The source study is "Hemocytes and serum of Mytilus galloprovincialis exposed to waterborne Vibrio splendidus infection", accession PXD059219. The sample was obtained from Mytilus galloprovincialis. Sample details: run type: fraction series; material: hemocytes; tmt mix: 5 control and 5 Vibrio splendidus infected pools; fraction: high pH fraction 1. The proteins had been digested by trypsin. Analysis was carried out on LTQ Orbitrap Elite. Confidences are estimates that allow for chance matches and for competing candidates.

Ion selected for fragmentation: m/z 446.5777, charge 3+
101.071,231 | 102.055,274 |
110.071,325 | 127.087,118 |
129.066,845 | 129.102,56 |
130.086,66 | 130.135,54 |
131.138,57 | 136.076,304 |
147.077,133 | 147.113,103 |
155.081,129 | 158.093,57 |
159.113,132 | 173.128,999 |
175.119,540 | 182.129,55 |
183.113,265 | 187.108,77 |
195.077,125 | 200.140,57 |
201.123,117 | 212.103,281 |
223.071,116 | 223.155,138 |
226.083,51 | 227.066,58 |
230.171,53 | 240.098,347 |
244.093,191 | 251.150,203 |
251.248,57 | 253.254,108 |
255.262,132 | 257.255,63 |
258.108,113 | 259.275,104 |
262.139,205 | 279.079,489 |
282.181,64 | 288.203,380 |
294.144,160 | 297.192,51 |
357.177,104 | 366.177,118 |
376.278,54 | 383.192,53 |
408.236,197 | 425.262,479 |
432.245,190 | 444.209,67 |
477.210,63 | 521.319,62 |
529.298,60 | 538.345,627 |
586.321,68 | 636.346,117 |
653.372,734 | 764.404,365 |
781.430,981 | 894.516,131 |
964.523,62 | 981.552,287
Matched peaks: 175.12 (y1) | 288.20 (y2) | 425.26 (y3) | 538.35 (y4) | 653.37 (y5) | 781.43 (y6) | 894.52 (y7) | 981.55 (y8) | 258.11 (b2) | 357.18 (b3) | 444.21 (b4) | 158.09 (y1-17) | 408.24 (y3-17) | 521.32 (y4-17) | 636.35 (y5-17) | 764.40 (y6-17) | 964.52 (y8-17) | 240.10 (b2-18) | 102.06 (a1) | 159.11 (internal-VS-28) | 173.13 (internal-SL-28) | 183.11 (internal-SL-18) | 187.11 (internal-VS) | 201.12 (internal-SL) | 223.16 (internal-IH-28) | 244.09 (internal-QD) | 251.15 (internal-IH) | 366.18 (internal-DIH) | 101.07 (immonium Q) | 110.07 (immonium H)
Possible peptides:
  EQVSLQDIHLR: 99%
PTMs: none | Matched intensity: 66% | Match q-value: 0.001 | Protein: Wiskott-Aldrich syndrome protein family member (MGAL_10B027900, A0A8B6DZU2) | Protein's organism: Mytilus galloprovincialis | Order taken from the database: E1-Q2